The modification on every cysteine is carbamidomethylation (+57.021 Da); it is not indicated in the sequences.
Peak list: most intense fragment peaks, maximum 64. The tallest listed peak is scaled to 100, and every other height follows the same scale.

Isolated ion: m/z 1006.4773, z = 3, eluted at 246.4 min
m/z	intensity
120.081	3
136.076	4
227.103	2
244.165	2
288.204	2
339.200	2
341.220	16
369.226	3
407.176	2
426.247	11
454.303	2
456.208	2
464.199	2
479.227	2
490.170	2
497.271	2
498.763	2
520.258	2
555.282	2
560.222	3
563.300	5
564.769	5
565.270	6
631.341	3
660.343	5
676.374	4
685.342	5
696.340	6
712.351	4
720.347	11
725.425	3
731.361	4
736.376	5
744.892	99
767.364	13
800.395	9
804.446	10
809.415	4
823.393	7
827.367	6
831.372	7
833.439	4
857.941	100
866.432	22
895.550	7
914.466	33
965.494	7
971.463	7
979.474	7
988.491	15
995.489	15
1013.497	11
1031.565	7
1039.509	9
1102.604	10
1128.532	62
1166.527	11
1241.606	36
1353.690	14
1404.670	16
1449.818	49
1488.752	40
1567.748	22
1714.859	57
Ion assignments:
288.204 y2 +LR
1488.752 y13
744.892 y13++
809.415 y14++ +E
1714.859 y15 +P
857.941 y15++
1128.532 y20++
736.376 y13-NH3++
800.395 y14-H2O++
227.103 int(PE)
120.081 immonium F
136.076 immonium Y
Likeliest peptide: HSPPDDLGSSFYPELGPYSSRDPEVLR
ID confidence: 0.60
Alternative assignments: none
Precursor neutral mass: 3016.410 Da

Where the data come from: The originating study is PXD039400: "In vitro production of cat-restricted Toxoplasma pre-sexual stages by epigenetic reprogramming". The study's record names Homo sapiens and Toxoplasma gondii RH. The sample: strain: RH AP2XII-1 mAID / AP2XI-2 mAID; material: infected human foreskin fibroblast cells; genotype: AP2XII-1 and AP2XI-2 conditional double knockdown (auxin-inducible degron); treatment: indole-3-acetic acid (AP2 depletion); time: 48 h; medium: DMEM with 10% fetal bovine serum. Proteins were subjected to digestion with trypsin. The data come from Q Exactive HF.